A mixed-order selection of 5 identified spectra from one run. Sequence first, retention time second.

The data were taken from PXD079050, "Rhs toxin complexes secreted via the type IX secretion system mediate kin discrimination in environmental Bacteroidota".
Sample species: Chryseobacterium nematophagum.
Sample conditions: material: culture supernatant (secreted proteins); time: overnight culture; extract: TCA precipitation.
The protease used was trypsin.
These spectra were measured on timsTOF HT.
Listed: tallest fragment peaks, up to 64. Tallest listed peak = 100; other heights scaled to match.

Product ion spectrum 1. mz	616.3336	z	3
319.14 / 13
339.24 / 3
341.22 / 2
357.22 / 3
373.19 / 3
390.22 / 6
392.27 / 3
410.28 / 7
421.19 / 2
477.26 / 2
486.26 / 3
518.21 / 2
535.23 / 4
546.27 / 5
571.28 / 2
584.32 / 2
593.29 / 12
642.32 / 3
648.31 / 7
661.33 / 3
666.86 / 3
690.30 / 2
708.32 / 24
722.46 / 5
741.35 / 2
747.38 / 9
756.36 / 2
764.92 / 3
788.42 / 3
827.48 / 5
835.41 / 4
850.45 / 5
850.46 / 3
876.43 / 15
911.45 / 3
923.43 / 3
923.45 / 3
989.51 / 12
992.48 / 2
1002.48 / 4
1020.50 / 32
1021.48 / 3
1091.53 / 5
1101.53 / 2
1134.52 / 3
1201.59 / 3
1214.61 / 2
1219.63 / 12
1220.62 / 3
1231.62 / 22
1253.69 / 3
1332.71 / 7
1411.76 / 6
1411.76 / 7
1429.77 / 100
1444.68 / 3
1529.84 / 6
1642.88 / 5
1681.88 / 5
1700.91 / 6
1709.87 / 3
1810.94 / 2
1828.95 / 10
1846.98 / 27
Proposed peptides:
* FGNVPLKAPSKN(deam)GSTGGSK - confident
Explained peaks:
mz,ion
593.29,y7
708.32,y8
923.45,y10
1020.50,y11
1091.53,y12
546.27,y12++
1219.63,y13
1332.71,y14
666.86,y14++
1429.77,y15
764.92,y16++
1642.88,y17
850.45,y18++
319.14,b3
827.48,b8
690.30,y8-H2O
1002.48,y11-H2O
1411.76,y15-H2O
1681.88,y18-H2O
1846.98,p
339.24,internal PLK
410.28,internal PLKA
Eluted at 25.0 min

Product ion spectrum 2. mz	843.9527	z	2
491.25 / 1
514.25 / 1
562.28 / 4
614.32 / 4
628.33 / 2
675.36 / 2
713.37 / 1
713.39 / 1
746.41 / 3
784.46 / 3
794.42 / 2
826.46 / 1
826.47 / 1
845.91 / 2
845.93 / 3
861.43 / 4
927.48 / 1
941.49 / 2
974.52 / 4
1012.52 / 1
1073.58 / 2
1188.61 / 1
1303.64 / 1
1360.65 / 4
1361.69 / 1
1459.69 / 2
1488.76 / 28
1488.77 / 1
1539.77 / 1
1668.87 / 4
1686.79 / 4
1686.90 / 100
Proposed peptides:
* VVKGN(deam)DVIDAIANTEK - confident
Explained peaks:
mz,ion
491.25,y4
562.28,y5
675.36,y6
746.41,y7
861.43,y8
974.52,y9
1073.58,y10
1188.61,y11
1303.64,y12
1360.65,y13
1488.76,y14
794.42,y15++
614.32,b6
713.39,b7
826.47,b8
941.49,b9
1686.90,p
Eluted at 38.0 min

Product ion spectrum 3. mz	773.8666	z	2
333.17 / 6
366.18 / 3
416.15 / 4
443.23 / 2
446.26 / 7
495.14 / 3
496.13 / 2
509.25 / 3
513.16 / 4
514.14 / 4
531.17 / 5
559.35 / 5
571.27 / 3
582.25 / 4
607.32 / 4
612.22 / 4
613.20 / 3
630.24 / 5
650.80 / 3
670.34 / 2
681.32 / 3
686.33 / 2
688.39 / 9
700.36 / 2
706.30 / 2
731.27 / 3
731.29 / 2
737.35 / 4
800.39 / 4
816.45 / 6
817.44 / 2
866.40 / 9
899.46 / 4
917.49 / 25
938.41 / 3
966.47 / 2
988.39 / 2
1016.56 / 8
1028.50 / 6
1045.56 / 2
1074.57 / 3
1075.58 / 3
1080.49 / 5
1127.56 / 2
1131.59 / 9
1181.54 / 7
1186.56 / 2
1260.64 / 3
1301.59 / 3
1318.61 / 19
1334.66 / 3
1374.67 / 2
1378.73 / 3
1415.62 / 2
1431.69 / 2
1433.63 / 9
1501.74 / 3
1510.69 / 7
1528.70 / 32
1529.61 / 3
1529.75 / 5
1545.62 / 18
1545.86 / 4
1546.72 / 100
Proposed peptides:
* N(deam)GNEDVTQEIIDAK - fairly confident
Explained peaks:
mz,ion
333.17,y3
446.26,y4
559.35,y5
688.39,y6
816.45,y7
917.49,y8
1016.56,y9
1131.59,y10
1260.64,y11
1374.67,y12
1431.69,y13
416.15,b4
531.17,b5
630.24,b6
731.29,b7
988.39,b9
513.16,b5-H2O
514.14,b5-NH3
612.22,b6-H2O
613.20,b6-NH3
1546.72,p
Eluted at 38.9 min

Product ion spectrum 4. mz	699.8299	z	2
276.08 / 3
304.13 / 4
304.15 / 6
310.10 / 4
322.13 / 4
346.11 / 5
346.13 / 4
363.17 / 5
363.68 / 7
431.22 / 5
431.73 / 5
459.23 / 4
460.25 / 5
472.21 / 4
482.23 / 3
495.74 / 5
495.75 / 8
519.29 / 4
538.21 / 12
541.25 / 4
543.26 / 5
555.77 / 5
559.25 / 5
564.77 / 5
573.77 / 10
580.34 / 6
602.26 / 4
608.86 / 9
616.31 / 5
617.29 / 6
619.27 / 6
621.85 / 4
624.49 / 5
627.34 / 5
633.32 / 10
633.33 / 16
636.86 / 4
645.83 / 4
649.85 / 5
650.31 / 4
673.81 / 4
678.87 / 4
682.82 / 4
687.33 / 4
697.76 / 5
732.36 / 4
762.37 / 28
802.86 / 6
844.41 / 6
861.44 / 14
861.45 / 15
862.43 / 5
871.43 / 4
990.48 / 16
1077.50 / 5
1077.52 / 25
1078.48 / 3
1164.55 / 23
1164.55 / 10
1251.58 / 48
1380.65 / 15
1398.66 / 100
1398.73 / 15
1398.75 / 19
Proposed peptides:
* FSSSEVQ(deam)NSKER - confident
Explained peaks:
mz,ion
519.29,y4
633.33,y5
762.37,y6
861.44,y7
990.48,y8
495.74,y8++
1077.52,y9
1164.55,y10
1251.58,y11
322.13,b3
538.21,b5
616.31,y5-NH3
844.41,y7-NH3
573.77,y10-H2O++
617.29,y11-H2O++
304.13,b3-H2O
619.27,b6-H2O
1077.50,b10-H2O
1078.48,b10-NH3
Eluted at 18.9 min

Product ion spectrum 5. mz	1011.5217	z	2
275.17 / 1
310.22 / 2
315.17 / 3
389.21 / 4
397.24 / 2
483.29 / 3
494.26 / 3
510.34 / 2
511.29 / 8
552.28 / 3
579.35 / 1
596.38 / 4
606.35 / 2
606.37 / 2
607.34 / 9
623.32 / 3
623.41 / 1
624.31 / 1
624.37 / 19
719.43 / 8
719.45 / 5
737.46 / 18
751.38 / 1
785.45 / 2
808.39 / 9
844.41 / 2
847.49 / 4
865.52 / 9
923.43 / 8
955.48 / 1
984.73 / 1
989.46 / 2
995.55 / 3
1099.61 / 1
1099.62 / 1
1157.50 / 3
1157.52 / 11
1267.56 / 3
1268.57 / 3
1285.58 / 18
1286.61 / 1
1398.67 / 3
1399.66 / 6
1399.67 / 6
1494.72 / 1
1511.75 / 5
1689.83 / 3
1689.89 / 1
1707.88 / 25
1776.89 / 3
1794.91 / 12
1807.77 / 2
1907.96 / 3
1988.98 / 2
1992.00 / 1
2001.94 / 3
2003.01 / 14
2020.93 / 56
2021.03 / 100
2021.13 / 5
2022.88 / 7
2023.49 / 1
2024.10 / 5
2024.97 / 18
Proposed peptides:
* LNSPVIIQFSN(deam)GGAAYNAGK - confident
Explained peaks:
mz,ion
389.21,y4
552.28,y5
623.32,y6
751.38,y8
808.39,y9
923.43,y10
1157.52,y12
1285.58,y13
1398.67,y14
1511.75,y15
1707.88,y17
1794.91,y18
315.17,b3
511.29,b5
624.37,b6
737.46,b7
865.52,b8
1099.61,b10
1267.56,y13-H2O
1268.57,y13-NH3
1494.72,y15-NH3
1776.89,y18-H2O
494.26,b5-NH3
606.37,b6-H2O
607.34,b6-NH3
719.45,b7-H2O
995.55,b9-NH3
483.29,a5
596.38,a6
310.22,internal PVI
397.24,internal SPVI
Eluted at 46.0 min